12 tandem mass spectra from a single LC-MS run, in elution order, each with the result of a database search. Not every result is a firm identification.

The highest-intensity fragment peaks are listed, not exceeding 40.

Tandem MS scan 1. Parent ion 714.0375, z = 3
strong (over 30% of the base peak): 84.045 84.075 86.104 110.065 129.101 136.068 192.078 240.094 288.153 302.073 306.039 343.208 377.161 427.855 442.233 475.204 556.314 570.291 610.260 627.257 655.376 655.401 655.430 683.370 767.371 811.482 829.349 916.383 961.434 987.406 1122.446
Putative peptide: DRVAQIKTQIASTTSDYDK (prob. 90%)
Mass error: +4.6 ppm
Precursor neutral mass: 2139.091 Da
Annotation: {"811.482": "b7", "129.101": "y1-18", "343.208": "a3", "377.161": "int(STTS)", "442.233": "b4", "570.291": "b5", "627.257": "y5", "683.370": "b6", "829.349": "y7", "916.383": "y8", "987.406": "y9"}

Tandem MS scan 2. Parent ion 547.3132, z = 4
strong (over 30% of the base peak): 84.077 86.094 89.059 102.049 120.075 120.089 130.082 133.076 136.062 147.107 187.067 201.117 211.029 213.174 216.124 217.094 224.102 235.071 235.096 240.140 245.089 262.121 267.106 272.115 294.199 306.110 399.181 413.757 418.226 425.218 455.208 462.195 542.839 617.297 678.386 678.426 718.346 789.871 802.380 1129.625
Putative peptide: KNPYNTLILVNDKGEIVQK (prob. 60%); or anything else (prob. 40%)
Precursor neutral mass: 2185.224 Da
Annotation: {"678.386": "y12^2", "86.094": "imm L/I", "617.297": "b5", "718.346": "b6", "1129.625": "y10"}

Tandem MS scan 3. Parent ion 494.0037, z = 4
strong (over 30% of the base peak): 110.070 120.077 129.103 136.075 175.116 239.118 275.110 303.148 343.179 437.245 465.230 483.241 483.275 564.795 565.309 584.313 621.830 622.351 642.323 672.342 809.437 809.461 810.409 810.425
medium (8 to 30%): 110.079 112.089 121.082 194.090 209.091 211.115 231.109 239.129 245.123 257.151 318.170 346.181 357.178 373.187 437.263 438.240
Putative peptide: HTPFFTNYRPQFYVR (prob. 99%)
Mass error: +5.7 ppm
Precursor neutral mass: 1971.986 Da
Annotation: {"239.118": "b2", "483.241": "b4", "672.342": "y10^2", "136.075": "imm Y", "564.795": "y8^2", "621.830": "y9^2", "809.437": "y6", "110.070": "imm H", "175.116": "y1", "437.245": "y3", "465.230": "b4-18", "483.275": "y7^2", "584.313": "y4", "810.409": "y12-18^2", "211.115": "a2", "357.178": "b6-18^2", "373.187": "int(PQF)"}

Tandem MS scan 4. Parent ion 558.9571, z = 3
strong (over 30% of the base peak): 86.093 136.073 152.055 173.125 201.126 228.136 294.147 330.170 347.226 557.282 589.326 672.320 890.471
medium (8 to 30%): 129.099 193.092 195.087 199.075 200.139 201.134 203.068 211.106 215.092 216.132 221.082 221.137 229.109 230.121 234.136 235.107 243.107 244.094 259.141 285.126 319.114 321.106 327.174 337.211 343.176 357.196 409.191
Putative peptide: SLENLDLSDVQNISK (prob. 50%); or SLENLDISDVQNISK (prob. 50%)
Mass alone cannot separate the I and L versions.
Precursor neutral mass: 1673.849 Da
Annotation under the best match: {"589.326": "y5", "672.320": "b6", "890.471": "y8", "201.126": "b2", "330.170": "b3", "347.226": "y3", "557.282": "b5", "216.132": "y2-18"}

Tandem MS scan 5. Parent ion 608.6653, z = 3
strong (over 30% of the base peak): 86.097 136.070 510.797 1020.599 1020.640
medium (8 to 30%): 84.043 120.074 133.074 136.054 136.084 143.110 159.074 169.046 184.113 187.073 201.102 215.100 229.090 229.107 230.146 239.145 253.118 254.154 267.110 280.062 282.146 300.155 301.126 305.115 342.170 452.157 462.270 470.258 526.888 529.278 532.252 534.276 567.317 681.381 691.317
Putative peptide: EGIYPMIPGHEIAGVIK (prob. 90%)
Mass error: +4.9 ppm
Precursor neutral mass: 1822.974 Da
Annotation: {"1020.599": "y10", "86.097": "imm L/I", "510.797": "y10^2", "187.073": "b2", "681.381": "y13^2", "691.317": "b6", "159.074": "a2", "282.146": "b3-18", "300.155": "b3", "462.270": "y9^2"}

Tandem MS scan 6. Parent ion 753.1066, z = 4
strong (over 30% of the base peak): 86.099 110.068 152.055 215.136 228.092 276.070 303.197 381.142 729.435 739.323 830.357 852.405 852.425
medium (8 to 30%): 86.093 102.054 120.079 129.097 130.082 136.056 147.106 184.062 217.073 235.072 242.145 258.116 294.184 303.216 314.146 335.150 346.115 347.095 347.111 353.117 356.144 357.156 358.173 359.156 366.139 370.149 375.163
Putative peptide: ENHMQVLLEGNTDEFGSSEYNQALGVK (prob. 60%); or anything else (prob. 40%)
Precursor neutral mass: 3008.397 Da
Annotation: {"86.099": "imm L/I", "729.435": "y7", "739.323": "b6", "852.405": "b7", "102.054": "a1", "120.079": "imm F"}

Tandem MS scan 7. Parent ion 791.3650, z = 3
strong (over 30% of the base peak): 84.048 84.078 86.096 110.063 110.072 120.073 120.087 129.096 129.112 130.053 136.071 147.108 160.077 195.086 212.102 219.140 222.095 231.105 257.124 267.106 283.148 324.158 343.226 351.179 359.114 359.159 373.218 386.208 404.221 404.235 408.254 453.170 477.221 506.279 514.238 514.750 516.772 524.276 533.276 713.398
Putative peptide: FYGHINWHFVSQC(cam)YEWAK (prob. 60%); or anything else (prob. 40%)
Precursor neutral mass: 2371.073 Da
Annotation: {"86.096": "imm L/I", "110.072": "imm H", "283.148": "a2", "533.276": "y4", "404.235": "y3"}

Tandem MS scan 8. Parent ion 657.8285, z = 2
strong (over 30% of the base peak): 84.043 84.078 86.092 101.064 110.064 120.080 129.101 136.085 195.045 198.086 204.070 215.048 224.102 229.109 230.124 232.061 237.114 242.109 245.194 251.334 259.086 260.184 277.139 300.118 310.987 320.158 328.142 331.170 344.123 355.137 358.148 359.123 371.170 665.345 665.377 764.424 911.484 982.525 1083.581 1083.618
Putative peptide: AC(cam)TAFVEEFLK (prob. 99%)
Mass error: +7.5 ppm
Precursor neutral mass: 1313.642 Da
Annotation: {"764.424": "y6", "982.525": "y8", "1083.581": "y9", "120.080": "imm F", "665.345": "y5", "911.484": "y7", "129.101": "y1-18"}

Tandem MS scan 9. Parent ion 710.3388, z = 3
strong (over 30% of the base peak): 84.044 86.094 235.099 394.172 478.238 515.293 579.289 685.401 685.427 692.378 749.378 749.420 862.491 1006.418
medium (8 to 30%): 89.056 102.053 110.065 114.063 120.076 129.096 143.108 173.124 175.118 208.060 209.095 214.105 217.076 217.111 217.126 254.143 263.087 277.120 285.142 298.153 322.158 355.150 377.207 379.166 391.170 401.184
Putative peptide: DFQAQTEGEFGGLGITVGM(ox)R (prob. 90%)
Mass error: +2.4 ppm
Precursor neutral mass: 2127.995 Da
Annotation: {"579.289": "y5", "685.401": "y7-64", "84.044": "imm E-18", "86.094": "imm L/I", "478.238": "y4", "515.293": "y5-64", "692.378": "y6", "862.491": "y8", "1006.418": "b9", "175.118": "y1", "322.158": "y2"}

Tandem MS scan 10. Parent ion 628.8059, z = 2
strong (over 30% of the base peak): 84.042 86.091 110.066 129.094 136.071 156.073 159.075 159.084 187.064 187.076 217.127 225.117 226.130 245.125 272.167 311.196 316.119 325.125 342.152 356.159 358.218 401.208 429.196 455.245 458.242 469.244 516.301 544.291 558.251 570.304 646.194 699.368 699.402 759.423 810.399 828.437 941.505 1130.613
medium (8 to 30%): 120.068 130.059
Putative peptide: DAEIEPFLWH (prob. 99%)
Mass error: +7.9 ppm
Precursor neutral mass: 1255.597 Da
Annotation: {"316.119": "b3", "699.368": "y5", "342.152": "y2", "358.218": "int(PFL)", "810.399": "y6-18", "941.505": "y7", "159.075": "a2", "187.076": "b2", "401.208": "a4", "429.196": "b4", "455.245": "y3", "558.251": "b5"}

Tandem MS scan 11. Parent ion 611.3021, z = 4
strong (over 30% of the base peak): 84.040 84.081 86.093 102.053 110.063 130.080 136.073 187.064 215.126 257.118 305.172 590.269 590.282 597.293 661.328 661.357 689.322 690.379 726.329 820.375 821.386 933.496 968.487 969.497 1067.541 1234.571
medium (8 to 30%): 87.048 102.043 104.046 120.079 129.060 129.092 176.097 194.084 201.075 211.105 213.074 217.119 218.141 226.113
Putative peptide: DRNGFVMGEGAGALVLEEYESAK (prob. 60%); or anything else (prob. 40%)
Precursor neutral mass: 2441.179 Da
Annotation: {"590.269": "b5", "84.081": "imm K-17", "597.293": "y5", "726.329": "y6", "820.375": "b7", "821.386": "b7+i", "1067.541": "y9", "120.079": "imm F"}

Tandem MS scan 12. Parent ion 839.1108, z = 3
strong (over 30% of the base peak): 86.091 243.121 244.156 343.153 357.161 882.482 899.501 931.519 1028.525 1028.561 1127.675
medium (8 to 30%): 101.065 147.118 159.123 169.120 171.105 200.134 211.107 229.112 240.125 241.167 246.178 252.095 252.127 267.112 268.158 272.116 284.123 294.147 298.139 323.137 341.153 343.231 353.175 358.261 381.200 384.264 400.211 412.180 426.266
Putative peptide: DGVSVAKEIELSC(cam)PVANMGAQLVK (prob. 50%); or DITNIRVSQNLTRNIELSWDK (prob. 10%); or anything else (prob. 40%)
The evidence is split between these peptides.
Precursor neutral mass: 2514.311 Da
Annotation under the best match: {"899.501": "b9", "931.519": "y9", "1028.525": "b10", "246.178": "y2"}

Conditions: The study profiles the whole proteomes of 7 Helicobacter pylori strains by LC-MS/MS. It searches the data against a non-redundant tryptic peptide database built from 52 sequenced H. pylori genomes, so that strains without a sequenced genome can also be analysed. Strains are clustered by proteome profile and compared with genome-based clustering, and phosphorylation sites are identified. Recorded for this sample: organism: Helicobacter pylori. Protein cleavage by trypsin.